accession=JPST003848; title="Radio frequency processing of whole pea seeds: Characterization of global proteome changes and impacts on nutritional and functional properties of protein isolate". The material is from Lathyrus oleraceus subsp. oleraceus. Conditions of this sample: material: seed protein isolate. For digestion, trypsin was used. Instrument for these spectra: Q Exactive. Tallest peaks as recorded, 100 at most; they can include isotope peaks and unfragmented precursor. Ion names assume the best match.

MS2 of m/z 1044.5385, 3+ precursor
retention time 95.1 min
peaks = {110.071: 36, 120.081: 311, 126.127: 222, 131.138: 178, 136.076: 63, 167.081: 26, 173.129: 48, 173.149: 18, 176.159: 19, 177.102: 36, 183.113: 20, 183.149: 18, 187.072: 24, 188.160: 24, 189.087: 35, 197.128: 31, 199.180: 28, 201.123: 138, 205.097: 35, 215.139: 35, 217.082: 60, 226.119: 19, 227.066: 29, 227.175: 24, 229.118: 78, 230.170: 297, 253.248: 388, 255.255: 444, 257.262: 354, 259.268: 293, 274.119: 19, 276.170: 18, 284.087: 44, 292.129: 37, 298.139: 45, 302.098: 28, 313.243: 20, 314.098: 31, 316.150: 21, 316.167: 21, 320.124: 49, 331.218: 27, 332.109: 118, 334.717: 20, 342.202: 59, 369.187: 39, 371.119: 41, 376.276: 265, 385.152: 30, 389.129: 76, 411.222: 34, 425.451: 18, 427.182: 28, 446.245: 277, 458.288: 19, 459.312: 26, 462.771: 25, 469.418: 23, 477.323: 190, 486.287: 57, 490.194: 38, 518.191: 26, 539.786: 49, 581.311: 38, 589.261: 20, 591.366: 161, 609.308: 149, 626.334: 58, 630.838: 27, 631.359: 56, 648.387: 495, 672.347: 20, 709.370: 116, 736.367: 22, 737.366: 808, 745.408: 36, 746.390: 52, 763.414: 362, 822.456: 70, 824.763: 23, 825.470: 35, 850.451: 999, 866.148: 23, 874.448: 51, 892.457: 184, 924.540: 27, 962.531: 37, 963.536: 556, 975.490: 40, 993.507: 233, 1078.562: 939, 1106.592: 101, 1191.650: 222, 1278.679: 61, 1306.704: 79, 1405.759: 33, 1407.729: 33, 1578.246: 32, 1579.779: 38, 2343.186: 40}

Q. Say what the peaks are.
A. 376.28 = y1; 477.32 = y2; 591.37 = y3; 648.39 = y4; 763.41 = y5; 892.46 = y6; 993.51 = y7; 1106.59 = y8; 1306.70 = y10; 331.22 = b1; 446.25 = b2; 609.31 = b3; 737.37 = b4; 850.45 = b5; 963.54 = b6; 1078.56 = b7; 1191.65 = b8; 1278.68 = b9; 1407.73 = b10; 1579.78 = b12; 459.31 = y2-H2O; 631.36 = y4-NH3; 745.41 = y5-H2O; 746.39 = y5-NH3; 874.45 = y6-H2O; 975.49 = y7-H2O; 581.31 = a3; 709.37 = a4; 822.46 = a5; 173.13 = internal-IS-CO; 177.10 = internal-GF-CO; 183.11 = internal-IS-H2O; 189.09 = internal-SE-CO; 197.13 = internal-LT-H2O; 199.18 = internal-LI-CO; 201.12 = internal-IS; 205.10 = internal-GF; 215.14 = internal-LT; 217.08 = internal-SE; 227.18 = internal-LI; 229.12 = internal-ID; 284.09 = internal-EDG-H2O; 292.13 = internal-YQ; 298.14 = internal-DIS-H2O; 302.10 = internal-EDG; 314.10 = internal-SED-H2O; 316.15 = internal-DIS; 320.12 = internal-DGF; 332.11 = internal-SED; 342.20 = internal-LID; 389.13 = internal-SEDG; 120.08 = immonium F; 136.08 = immonium Y; 230.17 = cleaved tag; 126.13 = reporter; 131.14 = reporter

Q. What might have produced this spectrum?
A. [+229.1629]-TDYQLIDISEDGFVSLLTEN[+0.9840]GNTK[+229.1629]
P(correct): 99%

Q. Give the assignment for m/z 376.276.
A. Ion y1 is the peak at m/z 376.276: the last residue (K), charge 1+.

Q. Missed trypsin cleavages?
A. Missed cleavages: none.

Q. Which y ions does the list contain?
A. y1, y2, y3, y4, y5, y6, y7, y8 and y10.